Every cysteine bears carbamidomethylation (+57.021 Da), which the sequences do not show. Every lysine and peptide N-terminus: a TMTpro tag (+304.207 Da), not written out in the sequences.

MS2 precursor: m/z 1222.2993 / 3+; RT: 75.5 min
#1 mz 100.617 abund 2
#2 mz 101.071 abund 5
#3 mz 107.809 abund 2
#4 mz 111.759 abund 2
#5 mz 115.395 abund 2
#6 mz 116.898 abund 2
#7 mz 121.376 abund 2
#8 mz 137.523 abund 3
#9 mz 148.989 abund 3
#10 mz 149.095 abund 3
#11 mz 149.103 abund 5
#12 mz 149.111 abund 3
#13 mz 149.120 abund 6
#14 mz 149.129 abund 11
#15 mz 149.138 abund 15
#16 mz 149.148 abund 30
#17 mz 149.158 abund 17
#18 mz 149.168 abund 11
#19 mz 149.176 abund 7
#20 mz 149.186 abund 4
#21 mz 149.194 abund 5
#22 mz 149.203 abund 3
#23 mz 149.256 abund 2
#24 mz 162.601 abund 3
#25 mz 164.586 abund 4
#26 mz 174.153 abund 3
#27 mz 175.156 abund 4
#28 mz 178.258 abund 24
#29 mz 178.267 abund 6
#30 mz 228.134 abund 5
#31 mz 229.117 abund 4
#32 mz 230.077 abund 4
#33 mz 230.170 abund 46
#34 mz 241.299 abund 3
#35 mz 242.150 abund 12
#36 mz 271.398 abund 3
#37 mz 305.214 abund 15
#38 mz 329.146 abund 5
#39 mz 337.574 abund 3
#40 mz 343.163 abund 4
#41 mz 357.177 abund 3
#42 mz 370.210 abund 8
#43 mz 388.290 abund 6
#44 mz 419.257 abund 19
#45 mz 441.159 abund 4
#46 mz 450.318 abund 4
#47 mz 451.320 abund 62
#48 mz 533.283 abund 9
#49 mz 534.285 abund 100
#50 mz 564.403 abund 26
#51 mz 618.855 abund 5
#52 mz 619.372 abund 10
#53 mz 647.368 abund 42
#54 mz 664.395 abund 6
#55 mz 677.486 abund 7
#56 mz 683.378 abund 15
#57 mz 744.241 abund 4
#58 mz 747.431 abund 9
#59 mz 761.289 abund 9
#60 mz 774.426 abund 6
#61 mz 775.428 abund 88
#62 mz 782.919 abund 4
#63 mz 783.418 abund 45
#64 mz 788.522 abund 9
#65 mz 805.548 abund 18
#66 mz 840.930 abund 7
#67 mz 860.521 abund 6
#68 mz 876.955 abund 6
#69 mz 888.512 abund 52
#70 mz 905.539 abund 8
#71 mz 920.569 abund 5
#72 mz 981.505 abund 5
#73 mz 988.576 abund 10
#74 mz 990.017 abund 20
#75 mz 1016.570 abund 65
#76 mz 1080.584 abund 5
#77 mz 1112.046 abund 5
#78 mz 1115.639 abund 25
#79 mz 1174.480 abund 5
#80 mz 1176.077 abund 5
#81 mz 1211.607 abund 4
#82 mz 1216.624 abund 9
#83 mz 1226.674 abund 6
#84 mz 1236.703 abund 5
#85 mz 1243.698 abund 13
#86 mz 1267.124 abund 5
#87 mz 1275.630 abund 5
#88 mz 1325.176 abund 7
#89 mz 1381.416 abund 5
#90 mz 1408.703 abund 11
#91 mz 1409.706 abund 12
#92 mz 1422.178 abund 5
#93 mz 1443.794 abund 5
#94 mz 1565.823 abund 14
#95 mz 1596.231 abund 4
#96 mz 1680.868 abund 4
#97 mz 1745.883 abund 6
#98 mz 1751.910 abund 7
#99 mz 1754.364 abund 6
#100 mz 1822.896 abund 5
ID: NDLQLQVQAEQDNLADAEERCDQLIK (0.99)
Precursor error: +2.8 ppm; Intensity explained: 69%; Cleavages seen: 21 of 25; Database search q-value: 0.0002; Observed mass: 3663.876 Da; Order taken from the database: Q11-D12, N13-L14, A17-E18, R20-C21
Fragment ions:
m/z 101.071: Q immonium
m/z 228.134: int. QV
m/z 229.117: int. DL
m/z 230.077: int. DN
m/z 242.150: int. LQ
m/z 305.214: tag ion
m/z 329.146: int. QAE
m/z 343.163: int. DNL
m/z 357.177: int. DLQ
m/z 370.210: int. QLQ
m/z 419.257: b1
m/z 451.320: y1
m/z 534.285: b2
m/z 564.403: y2
m/z 618.855: y7 2+
m/z 619.372: a3
m/z 647.368: b3
m/z 677.486: y3
m/z 683.378: y8 2+
m/z 747.431: a4
m/z 775.428: b4
m/z 783.418: y10 2+
m/z 788.522: y4-NH3
m/z 805.548: y4
m/z 840.930: y11 2+
m/z 860.521: a5
m/z 888.512: b5
m/z 920.569: y5
m/z 981.505: y14-NH3 2+
m/z 988.576: a6
m/z 990.017: y14 2+
m/z 1016.570: b6
m/z 1115.639: b7
m/z 1176.077: y17 2+
m/z 1211.607: y18 2+
m/z 1216.624: precursor-NH3 3+
m/z 1226.674: b8-NH3
m/z 1236.703: y7
m/z 1243.698: b8
m/z 1267.124: y19-NH3 2+
m/z 1275.630: y19 2+
m/z 1325.176: y20 2+
m/z 1422.178: b22-NH3 2+
m/z 1443.794: b10
m/z 1565.823: y10
m/z 1680.868: y11
m/z 1751.910: y12

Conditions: Sample: Mus musculus. Conditions of this sample: material: heart. Protease for the digest: trypsin. Instrument and fragmentation method: Orbitrap Fusion Lumos, HCD.